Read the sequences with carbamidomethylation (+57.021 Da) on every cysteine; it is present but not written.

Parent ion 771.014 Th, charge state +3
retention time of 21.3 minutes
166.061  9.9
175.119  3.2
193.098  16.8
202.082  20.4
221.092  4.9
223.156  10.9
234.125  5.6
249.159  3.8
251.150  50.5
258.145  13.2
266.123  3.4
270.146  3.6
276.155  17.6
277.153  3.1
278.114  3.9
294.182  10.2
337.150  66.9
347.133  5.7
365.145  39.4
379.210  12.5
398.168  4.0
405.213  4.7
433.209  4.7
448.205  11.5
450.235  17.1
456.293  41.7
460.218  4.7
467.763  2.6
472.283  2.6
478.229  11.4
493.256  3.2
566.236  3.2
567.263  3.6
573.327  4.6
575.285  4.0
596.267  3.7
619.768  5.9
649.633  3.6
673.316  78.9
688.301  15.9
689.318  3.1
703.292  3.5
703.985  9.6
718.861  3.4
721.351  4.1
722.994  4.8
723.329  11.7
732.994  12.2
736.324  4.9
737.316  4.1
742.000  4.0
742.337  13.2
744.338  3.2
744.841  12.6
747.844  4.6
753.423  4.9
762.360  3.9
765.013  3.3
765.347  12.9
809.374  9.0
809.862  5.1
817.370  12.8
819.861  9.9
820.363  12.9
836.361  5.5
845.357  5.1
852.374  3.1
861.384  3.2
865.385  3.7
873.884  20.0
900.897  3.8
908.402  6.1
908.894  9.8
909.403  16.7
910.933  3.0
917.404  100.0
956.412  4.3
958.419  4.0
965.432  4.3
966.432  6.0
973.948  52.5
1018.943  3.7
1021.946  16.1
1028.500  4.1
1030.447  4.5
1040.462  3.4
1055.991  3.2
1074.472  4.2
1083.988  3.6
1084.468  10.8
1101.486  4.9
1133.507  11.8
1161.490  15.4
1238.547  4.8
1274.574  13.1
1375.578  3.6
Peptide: SGGYLSEELHHQQGDPQGDEK [0.99]
PTMs: none | Share of listed intensity explained: 71% | Cleavages seen: 16 of 20 | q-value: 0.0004 | Protein: Lamin (PSYICH_LOCUS3194, A0A9P0CK42) | Measured neutral mass: 2310.020 Da
Peak labels:
  193.10 int(GY-28)
  202.08 b(3)
  221.09 int(GY)
  223.16 int(LH-28)
  249.16 int(YL-28)
  251.15 int(LH)
  258.15 y(2)-18
  266.12 int(HQ)
  276.16 y(2)
  277.15 int(YL)
  278.11 int(GGY)
  337.15 a(4)
  347.13 b(4)-18
  365.15 b(4)
  398.17 int(QGDP)
  448.21 y(4)
  450.24 a(5)
  460.22 b(5)-18
  478.23 b(5)
  619.77 y(11)^2
  673.32 y(6)
  688.30 y(12)^2
  703.99 y(18)^3
  722.99 y(19)^3
  723.33 y(19)^3 isotope
  736.32 y(13)-17^2
  742.00 y(20)^3
  744.84 y(13)^2
  762.36 b(14)^2
  765.01 prec-18^3
  765.35 prec-17^3
  809.37 y(14)^2
  819.86 b(15)^2
  820.36 b(15)^2 isotope
  845.36 y(8)
  865.39 y(15)-17^2
  873.88 y(15)^2
  908.40 y(16)-18^2
  908.89 y(16)-17^2
  909.40 y(16)-17^2 isotope
  917.40 y(16)^2
  956.41 y(9)-17
  965.43 y(17)-17^2
  973.95 y(17)^2
  1083.99 y(19)^2
  1084.47 y(10)-17
  1101.49 y(10)
  1238.55 y(11)
  1375.58 y(12)

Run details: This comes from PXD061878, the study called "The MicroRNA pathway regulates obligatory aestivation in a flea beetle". Derived from Psylliodes chrysocephalus. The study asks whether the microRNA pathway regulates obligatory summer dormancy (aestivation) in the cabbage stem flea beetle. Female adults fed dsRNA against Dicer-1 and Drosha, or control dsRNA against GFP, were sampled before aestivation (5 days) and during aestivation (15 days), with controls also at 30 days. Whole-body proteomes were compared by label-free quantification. Sample details: material: whole body, adult females (pool of 4). Protease: trypsin. Instrument = Q Exactive; fragmentation = HCD.